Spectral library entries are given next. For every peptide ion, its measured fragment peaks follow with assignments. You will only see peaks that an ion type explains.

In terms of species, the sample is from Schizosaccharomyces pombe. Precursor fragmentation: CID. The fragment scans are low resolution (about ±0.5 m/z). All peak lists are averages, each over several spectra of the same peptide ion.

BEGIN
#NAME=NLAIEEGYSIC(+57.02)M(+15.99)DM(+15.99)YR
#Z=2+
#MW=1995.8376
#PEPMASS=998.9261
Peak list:
299.20 4 [b3]
338.20 12 [y2]
600.20 12 [y4]
727.30 2 [b7]
747.30 14 [y5]
793.30 16 [y12²⁺]
873.30 19 [b8-NH3]
885.80 10 [y14²⁺]
890.30 26 [b8]
907.30 100 [y6]
908.30 30 [y6 isotope]
942.20 6 [y15²⁺]
1072.40 36 [b10-H2O]
1073.40 12 [b10-H2O isotope]
1090.60 19 [b10]
1107.30 83 [y8]
1108.40 31 [y8 isotope]
1270.50 31 [y9]
1327.40 18 [y10]
1456.30 3 [y11]
1512.70 8 [b13]
1585.30 36 [y12]
1769.40 8 [y14]
END
P(correct): 99%

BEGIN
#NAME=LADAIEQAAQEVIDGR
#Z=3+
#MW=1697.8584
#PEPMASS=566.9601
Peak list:
232.20 10 [y2]
347.20 27 [y3]
442.30 10 [b9²⁺]
460.20 98 [y4]
461.40 11 [y4 isotope]
484.30 16 [b5]
506.30 10 [b10²⁺]
544.10 11 [y10²⁺]
571.20 9 [b11²⁺]
599.40 6 [y11-H2O²⁺]
608.40 13 [y11²⁺]
613.30 9 [b6]
620.30 100 [b12²⁺]
676.90 31 [b13²⁺]
688.30 13 [y6]
723.20 7 [b7-H2O]
812.30 10 [b8]
1140.40 26 [b11]
1141.50 12 [b11 isotope]
1239.80 6 [b12]
END
P(correct): 99%

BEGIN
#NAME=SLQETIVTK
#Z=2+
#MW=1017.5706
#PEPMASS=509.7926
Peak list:
173.10 8 [a2]
201.10 6 [b2]
248.20 4 [y2]
347.30 6 [y3]
401.00 23 [y7-H2O²⁺]
409.80 39 [y7²⁺]
458.40 3 [b4]
460.40 6 [y4]
500.50 100 [precursor-H2O²⁺]
561.50 7 [y5]
654.40 3 [b6-H2O]
672.40 4 [b6]
690.40 25 [y6]
691.60 3 [y6 isotope]
771.50 6 [b7]
818.50 39 [y7]
819.50 4 [y7 isotope]
872.50 3 [b8]
END
P(correct): 99%

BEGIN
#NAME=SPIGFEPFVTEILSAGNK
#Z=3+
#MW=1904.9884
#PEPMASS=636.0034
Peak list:
318.30 14 [y3]
389.20 30 [y4]
459.20 17 [y5-NH3]
476.30 58 [y5]
502.20 12 [b5]
589.30 26 [y6]
602.80 12 [b11²⁺]
613.20 22 [b6-H2O]
659.60 79 [b12²⁺]
715.80 100 [b13²⁺]
759.70 73 [b14²⁺]
786.10 55 [b15-H2O²⁺]
823.30 14 [b16²⁺]
875.50 10 [b8]
974.30 13 [b9]
1204.50 30 [b11]
1205.60 15 [b11 isotope]
1317.60 11 [b12]
END
P(correct): 99%